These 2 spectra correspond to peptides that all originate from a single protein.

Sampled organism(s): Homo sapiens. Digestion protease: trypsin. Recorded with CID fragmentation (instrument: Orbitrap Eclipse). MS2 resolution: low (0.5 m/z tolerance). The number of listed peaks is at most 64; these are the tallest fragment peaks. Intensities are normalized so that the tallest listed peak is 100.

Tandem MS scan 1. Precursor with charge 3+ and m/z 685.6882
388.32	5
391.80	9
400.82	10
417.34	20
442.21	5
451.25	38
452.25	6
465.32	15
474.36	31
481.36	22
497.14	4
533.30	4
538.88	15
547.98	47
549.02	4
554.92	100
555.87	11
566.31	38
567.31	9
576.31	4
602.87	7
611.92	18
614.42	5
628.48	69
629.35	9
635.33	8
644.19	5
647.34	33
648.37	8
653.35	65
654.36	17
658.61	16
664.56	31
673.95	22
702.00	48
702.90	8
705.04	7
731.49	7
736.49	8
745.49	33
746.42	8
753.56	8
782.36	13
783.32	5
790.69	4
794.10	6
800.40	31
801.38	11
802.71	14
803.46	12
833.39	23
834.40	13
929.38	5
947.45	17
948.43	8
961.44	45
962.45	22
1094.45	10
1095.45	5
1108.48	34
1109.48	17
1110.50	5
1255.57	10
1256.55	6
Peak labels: y4^2 at 400.82; b5^2 at 417.34; y1 at 451.25; y1+i at 452.25; y5^2 at 474.36; b6^2 at 481.36; y6-H2O^2 at 538.88; y6^2 at 547.98; b7^2 at 554.92; y2 at 566.31; y2+i at 567.31; b3 at 576.31; y7-H2O^2 at 602.87; y7^2 at 611.92; b8^2 at 628.48; y3-H2O at 635.33; b4 at 647.34; b4+i at 648.37; y3 at 653.35; y3+i at 654.36; b9^2 at 702.00; y8^2 at 705.04; y9-H2O^2 at 731.49; b10-H2O^2 at 736.49; b10^2 at 745.49; y4-H2O at 782.36; y4 at 800.40; y4+i at 801.38; b11^2 at 802.71; b5 at 833.39; b5+i at 834.40; y5-H2O at 929.38; y5 at 947.45; y5+i at 948.43; b6 at 961.44; b6+i at 962.45; y6 at 1094.45; y6+i at 1095.45; b7 at 1108.48; b7+i at 1109.48; b8 at 1255.57; b8+i at 1256.55
Likeliest peptide: (tmtpro)-AEAAWQFFM(ox)SDK(tmtpro)
Conf.: very high

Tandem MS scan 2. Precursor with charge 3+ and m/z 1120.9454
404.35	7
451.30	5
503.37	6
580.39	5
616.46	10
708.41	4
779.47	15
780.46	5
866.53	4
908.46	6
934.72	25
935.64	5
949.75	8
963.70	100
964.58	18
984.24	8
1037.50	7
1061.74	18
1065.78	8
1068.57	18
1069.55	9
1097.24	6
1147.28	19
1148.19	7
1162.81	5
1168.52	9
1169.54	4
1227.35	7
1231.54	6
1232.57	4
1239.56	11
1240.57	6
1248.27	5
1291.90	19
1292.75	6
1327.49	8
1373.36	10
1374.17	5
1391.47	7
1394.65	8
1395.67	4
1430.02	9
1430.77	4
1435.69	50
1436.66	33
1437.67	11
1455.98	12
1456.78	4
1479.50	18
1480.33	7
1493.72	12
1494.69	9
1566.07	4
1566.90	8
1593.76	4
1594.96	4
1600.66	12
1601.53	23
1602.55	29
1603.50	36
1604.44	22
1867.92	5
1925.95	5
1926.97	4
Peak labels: b1 at 404.35; y1 at 451.30; b2 at 503.37; y2 at 580.39; b3 at 616.46; y3 at 708.41; y4 or b4 at 779.47; b5 at 866.53; y5 at 908.46; y11^2 at 934.72; b11^2 at 963.70; y12^2 at 984.24; y6 at 1037.50; b13^2 at 1061.74; y13^2 at 1065.78; b7 at 1068.57; b7+i at 1069.55; b14^2 at 1097.24; y14^2 at 1147.28; b15^2 at 1162.81; y7 at 1168.52; y7+i at 1169.54; b16^2 at 1227.35; b8 at 1231.54; b8+i at 1232.57; y8 at 1239.56; y8+i at 1240.57; y16^2 at 1248.27; b17^2 or y17^2 at 1291.90; y18^2 at 1373.36; b19^2 at 1391.47; b9 at 1394.65; b9+i at 1395.67; y19^2 at 1430.02; y10 at 1435.69; y10+i at 1436.66; b20^2 at 1455.98; y20^2 at 1479.50; b10 at 1493.72; b10+i at 1494.69; y11 at 1867.92; b11 at 1925.95; b11+i at 1926.97
Likeliest peptide: (tmtpro)-VVLYSSDYYVK(tmtpro)PVAMEEAQEK(tmtpro)
Conf.: very high

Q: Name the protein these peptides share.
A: S-arrestin (SAG, P10523).

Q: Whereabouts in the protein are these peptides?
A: AEAAWQFFMSDK (194-205), VVLYSSDYYVKPVAMEEAQEK (251-271).

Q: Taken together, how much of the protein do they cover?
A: 33 of the 405 residues, or 8%.